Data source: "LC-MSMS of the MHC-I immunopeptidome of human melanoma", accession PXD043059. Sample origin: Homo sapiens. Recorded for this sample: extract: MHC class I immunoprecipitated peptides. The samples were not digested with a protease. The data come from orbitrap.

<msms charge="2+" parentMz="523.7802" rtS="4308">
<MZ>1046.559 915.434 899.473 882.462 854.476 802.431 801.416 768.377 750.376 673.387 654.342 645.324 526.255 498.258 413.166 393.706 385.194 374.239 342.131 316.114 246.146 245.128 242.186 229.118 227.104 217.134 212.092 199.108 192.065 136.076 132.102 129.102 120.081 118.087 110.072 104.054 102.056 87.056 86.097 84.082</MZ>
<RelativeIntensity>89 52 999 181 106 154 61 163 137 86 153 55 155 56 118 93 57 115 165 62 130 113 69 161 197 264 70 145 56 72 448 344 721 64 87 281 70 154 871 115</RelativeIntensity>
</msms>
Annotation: [(132.10, "y1"), (246.15, "y2"), (374.24, "y3"), (673.39, "y6"), (802.43, "y7"), (245.13, "b2"), (801.42, "b7"), (229.12, "y2-NH3"), (882.46, "y8-NH3"), (217.13, "a2"), (199.11, "int(PE-CO)"), (227.10, "int(PE)"), (242.19, "int(LK)"), (316.11, "int(EDA)"), (342.13, "int(PED)"), (413.17, "int(PEDA)"), (654.34, "int(PEDALK)"), (84.08, "imm(K-NH3)"), (86.10, "imm(L/I)"), (87.06, "imm(N)"), (102.06, "imm(E)"), (120.08, "imm(F)")]
Best candidate: FPEDALKNL
Estimated probability: 0.99
Elemental formula: C48H75N11O15 | Monoisotopic mass: 1045.5444 Da | Precursor mass error: +1.4 ppm | Matched intensity: 61% | From protein: Tudor domain-containing protein 7 (TDRD7, Q8NHU6) | Species: Homo sapiens | Residues whose order the peaks leave open: F1-P2, D4-L6